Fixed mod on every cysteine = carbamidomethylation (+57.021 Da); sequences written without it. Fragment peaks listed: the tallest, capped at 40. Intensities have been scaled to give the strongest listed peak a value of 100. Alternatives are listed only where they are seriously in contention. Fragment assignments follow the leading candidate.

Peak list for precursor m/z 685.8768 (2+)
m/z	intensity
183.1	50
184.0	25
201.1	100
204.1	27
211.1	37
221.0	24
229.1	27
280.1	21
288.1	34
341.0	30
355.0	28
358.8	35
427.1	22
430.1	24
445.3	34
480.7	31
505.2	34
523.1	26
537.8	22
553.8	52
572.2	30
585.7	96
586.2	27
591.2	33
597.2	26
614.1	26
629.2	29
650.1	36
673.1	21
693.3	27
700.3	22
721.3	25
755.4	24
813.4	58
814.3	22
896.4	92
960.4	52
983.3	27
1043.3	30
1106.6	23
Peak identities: 201.1 -> b2, 585.7 -> y10++, 813.4 -> y7, 960.4 -> y8, 183.1 -> b2-H2O, 480.7 -> y8++, 572.2 -> y5, 629.2 -> y11++, 204.1 -> y2, 537.8 -> y9++, 700.3 -> y6, 814.3 -> y7 isotope, 280.1 -> b3-H2O
Match: ISPIM(+15.99)IQRPDGK (confidence 0.99)
Modified residues: oxidation on M5 | Theoretical neutral mass: 1369.7388 Da | Error: +0.2 ppm | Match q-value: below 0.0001 | Protein match: Carboxysome assembly protein CcmM (Tery_3849, Q10XY3) | Taxon: Trichodesmium erythraeum | Observed mass: 1369.739 Da | Residues the ladder does not order: R8-D10, G11-K12

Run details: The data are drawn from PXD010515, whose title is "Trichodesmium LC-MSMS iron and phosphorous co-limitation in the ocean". Species of origin: Trichodesmium erythraeum IMS101. Conditions of this sample: strain: IMS101. Digestion of the proteins employed trypsin. Run on Orbitrap Fusion. Fragments were measured at unit resolution, so match them within 0.5 m/z.